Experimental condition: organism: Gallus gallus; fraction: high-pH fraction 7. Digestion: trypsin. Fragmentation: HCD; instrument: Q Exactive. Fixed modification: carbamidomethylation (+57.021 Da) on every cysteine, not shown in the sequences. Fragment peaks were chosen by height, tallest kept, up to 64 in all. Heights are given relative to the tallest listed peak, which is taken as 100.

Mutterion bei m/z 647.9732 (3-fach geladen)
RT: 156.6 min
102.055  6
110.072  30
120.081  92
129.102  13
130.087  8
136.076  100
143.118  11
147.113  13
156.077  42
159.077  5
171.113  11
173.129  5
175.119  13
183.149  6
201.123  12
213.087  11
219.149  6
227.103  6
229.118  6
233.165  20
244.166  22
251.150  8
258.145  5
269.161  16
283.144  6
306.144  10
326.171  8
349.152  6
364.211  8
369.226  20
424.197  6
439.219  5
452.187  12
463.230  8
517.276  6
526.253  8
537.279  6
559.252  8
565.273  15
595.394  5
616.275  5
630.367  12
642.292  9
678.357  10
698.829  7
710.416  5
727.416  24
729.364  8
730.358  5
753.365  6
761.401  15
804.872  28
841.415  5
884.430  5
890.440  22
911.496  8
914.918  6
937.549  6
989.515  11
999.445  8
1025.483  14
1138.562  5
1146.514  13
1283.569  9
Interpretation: LGYPDIHFDMNLSYEK
Assignment confidence: almost certain
Precursor mass error: -0.0 ppm
Share of listed intensity explained: 53%
Backbone bonds with an ion: 12 of 15
Assignments:
ion	m/z
imm(E)	102.055
imm(H)	110.072
imm(F)	120.081
y1-H2O	129.102
y1-NH3	130.087
imm(Y)	136.076
a2	143.118
y1	147.113
b2	171.113
internal-LS-CO	173.129
internal-LS	201.123
internal-PD	213.087
internal-DI	229.118
internal-IH	251.150
y2-H2O	258.145
internal-PDI	326.171
y3	439.219
b8-H2O++	463.230
y4	526.253
y10++	642.292
y11++	698.829
y6	753.365
y13++	804.872
y7	884.430
y15++	914.918
y8	999.445
y9	1146.514
y10	1283.569